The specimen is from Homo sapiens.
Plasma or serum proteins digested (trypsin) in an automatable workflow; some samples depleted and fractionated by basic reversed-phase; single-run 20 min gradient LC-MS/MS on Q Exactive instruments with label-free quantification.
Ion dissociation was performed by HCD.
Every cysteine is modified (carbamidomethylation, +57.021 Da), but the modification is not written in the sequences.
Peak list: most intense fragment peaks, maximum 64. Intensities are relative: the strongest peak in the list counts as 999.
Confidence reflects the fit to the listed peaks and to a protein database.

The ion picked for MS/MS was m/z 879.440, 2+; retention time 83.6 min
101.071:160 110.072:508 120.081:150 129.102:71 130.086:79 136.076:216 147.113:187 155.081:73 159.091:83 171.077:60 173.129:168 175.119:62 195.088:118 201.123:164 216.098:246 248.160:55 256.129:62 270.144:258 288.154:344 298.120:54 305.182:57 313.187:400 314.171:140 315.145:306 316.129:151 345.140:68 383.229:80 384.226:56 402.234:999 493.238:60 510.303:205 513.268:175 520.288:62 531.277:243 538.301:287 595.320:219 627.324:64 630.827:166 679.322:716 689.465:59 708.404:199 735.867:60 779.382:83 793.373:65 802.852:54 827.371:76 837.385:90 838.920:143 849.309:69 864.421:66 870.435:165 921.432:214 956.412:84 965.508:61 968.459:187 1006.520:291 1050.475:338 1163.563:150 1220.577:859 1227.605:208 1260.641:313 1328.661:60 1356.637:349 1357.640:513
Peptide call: SLSIHGIEGAFDEPGTK (near certain)
PTMs: none
Elemental formula: C77H120N20O27
Taxon: Homo sapiens
Identified fragments:
101.071 160 unknown
110.072 508 immonium H
120.081 150 immonium F
129.102 71 y1-H2O
130.086 79 y1-NH3
136.076 216 unknown
147.113 187 y1
155.081 73 internal PG
159.091 83 unknown
171.077 60 unknown
173.129 168 a2
175.119 62 unknown
195.088 118 internal HG
201.123 164 b2
216.098 246 unknown
248.160 55 y2
256.129 62 internal PGT
270.144 258 b3-H2O
288.154 344 b3
298.120 54 unknown
305.182 57 y3
313.187 400 unknown
314.171 140 unknown
315.145 306 unknown
316.129 151 unknown
345.140 68 unknown
383.229 80 b4-H2O
384.226 56 y4-H2O
402.234 999 y4
493.238 60 unknown
510.303 205 a5
513.268 175 y5-H2O
520.288 62 b5-H2O
531.277 243 y5
538.301 287 b5
595.320 219 b6
627.324 64 unknown
630.827 166 unknown
679.322 716 y13++
689.465 59 unknown
708.404 199 b7
735.867 60 y14++
779.382 83 y15++
793.373 65 y7
802.852 54 unknown
827.371 76 unknown
837.385 90 unknown
838.920 143 unknown
849.309 69 unknown
864.421 66 y8
870.435 165 prec-H2O++
921.432 214 y9
956.412 84 unknown
965.508 61 b10
968.459 187 unknown
1006.520 291 unknown
1050.475 338 y10
1163.563 150 y11
1220.577 859 y12
1227.605 208 b12
1260.641 313 unknown
1328.661 60 unknown
1356.637 349 b13
1357.640 513 y13